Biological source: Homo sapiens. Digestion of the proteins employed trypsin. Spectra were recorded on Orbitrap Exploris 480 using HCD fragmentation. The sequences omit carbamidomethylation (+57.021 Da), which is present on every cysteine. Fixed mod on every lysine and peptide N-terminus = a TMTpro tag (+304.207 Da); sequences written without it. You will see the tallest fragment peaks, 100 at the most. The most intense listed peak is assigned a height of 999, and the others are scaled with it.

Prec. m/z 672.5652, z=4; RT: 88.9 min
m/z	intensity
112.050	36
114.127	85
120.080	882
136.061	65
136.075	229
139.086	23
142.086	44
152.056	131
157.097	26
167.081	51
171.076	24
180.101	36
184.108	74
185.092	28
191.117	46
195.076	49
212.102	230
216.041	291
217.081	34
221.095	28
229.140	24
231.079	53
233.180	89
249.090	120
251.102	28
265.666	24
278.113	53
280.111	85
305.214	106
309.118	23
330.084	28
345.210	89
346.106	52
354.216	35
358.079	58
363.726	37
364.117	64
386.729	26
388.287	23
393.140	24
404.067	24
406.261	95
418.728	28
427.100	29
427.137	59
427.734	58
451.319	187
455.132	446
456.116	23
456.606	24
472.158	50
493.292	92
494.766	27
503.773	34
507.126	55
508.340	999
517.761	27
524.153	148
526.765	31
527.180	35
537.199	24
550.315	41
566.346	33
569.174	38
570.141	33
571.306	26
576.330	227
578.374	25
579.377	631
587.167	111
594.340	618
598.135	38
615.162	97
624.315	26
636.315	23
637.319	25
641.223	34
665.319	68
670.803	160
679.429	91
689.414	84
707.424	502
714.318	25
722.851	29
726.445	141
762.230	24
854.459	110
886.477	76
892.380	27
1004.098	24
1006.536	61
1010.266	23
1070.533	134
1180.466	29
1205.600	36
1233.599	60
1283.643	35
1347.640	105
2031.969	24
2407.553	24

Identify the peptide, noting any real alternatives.
TSTIM[+15.9949]TDYNPNY[+79.9663]CFAGK
Match probability: 99%
Other possibilities: nothing close

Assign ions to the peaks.
| m/z | ion |
|---|---|
| 451.319 | y1 +K |
| 508.340 | y2 +G |
| 579.377 | y3 +A |
| 726.445 | y4 +F |
| 363.726 | y4^2 |
| 886.477 | y5 +C |
| 670.803 | y8^2 +PNY[+79.9663] |
| 406.261 | b1 +T |
| 493.292 | b2 +S |
| 594.340 | b3 +T |
| 707.424 | b4 +I |
| 854.459 | b5 +M[+15.9949] |
| 1070.533 | b7 +TD |
| 1233.599 | b8 +Y |
| 1347.640 | b9 +N |
| 576.330 | b3-H2O |
| 689.414 | b4-H2O |
| 1006.536 | b7-CH4SO |
| 1283.643 | b9-CH4SO |
| 566.346 | a3 |
| 679.429 | a4 |
| 1205.600 | a8 |
| 184.108 | internal NP-CO |
| 212.102 | internal NP |
| 217.081 | internal TD |
| 221.095 | internal M[+15.9949]T-CO |
| 231.079 | internal M[+15.9949]T-H2O |
| 249.090 | internal M[+15.9949]T |
| 278.113 | internal YN |
| 330.084 | internal NY[+79.9663]-CO |
| 346.106 | internal M[+15.9949]TD-H2O |
| 358.079 | internal NY[+79.9663] |
| 364.117 | internal M[+15.9949]TD |
| 393.140 | internal DYN |
| 404.067 | internal Y[+79.9663]C |
| 455.132 | internal PNY[+79.9663] |
| 527.180 | internal M[+15.9949]TDY |
| 569.174 | internal NPNY[+79.9663] |
| 615.162 | internal PNY[+79.9663]C |
| 762.230 | internal PNY[+79.9663]CF |
| 120.080 | imm. F |
| 136.075 | imm. Y |
| 216.041 | imm. Y(ph) |
| 305.214 | intact tag |

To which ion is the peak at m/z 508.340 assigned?
The peak at m/z 508.340 is y2: the last 2 residues (GK), charge 1+.

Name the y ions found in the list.
y1, y2, y3, y4, y5 and y8.